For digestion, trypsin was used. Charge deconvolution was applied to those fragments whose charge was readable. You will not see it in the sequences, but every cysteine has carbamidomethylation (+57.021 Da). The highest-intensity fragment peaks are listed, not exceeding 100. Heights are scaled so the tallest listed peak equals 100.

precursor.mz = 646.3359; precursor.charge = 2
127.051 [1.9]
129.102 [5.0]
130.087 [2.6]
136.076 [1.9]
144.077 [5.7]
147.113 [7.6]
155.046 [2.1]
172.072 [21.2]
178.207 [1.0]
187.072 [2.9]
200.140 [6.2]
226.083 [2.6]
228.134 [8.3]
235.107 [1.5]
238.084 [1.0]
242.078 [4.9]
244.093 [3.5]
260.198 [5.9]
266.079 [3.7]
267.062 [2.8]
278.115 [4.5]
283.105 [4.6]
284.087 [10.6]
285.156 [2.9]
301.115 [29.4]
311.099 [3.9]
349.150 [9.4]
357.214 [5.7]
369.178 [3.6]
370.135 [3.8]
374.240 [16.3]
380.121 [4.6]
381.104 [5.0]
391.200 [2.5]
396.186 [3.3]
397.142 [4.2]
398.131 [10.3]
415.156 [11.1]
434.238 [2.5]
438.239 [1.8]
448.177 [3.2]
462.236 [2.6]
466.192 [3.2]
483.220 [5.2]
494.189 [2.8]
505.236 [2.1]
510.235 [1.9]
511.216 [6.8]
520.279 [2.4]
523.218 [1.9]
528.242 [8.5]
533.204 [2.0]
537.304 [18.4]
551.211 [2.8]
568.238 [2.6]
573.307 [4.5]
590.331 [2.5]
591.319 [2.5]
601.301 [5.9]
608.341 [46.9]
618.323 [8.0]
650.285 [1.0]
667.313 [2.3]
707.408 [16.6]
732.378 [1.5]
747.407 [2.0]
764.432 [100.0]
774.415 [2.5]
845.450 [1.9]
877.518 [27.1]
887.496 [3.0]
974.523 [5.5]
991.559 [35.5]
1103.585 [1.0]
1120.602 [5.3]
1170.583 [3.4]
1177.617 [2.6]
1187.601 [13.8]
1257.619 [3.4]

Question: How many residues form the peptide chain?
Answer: 12 residues in total.

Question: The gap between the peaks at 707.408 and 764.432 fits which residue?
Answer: The separation is 57.024, consistent with glycine (G) at residue mass 57.021.

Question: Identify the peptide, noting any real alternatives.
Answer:
#1 NGENLGVAYNIK: 99%

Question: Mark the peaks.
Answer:
129.102,y1-H2O
130.087,y1-NH3
136.076,immonium Y
144.077,a2
147.113,y1
155.046,b2-NH3
172.072,b2
187.072,int(GE)
200.140,int(NL-CO)
226.083,int(EN-H2O)
228.134,int(NL)
235.107,int(AY)
244.093,int(EN)
260.198,y2
278.115,int(YN)
283.105,b3-H2O
284.087,b3-NH3
285.156,int(NLG)
301.115,b3
349.150,int(AYN)
357.214,y3-NH3
374.240,y3
391.200,int(YNI)
398.131,b4-NH3
415.156,b4
462.236,int(AYNI)
510.235,b5-H2O
511.216,b5-NH3
520.279,y4-NH3
528.242,b5
537.304,y4
568.238,b6-NH3
591.319,y5-NH3
608.341,y5
707.408,y6
747.407,y7-NH3
764.432,y7
877.518,y8
974.523,y9-NH3
991.559,y9
1103.585,y10-NH3
1120.602,y10
1177.617,y11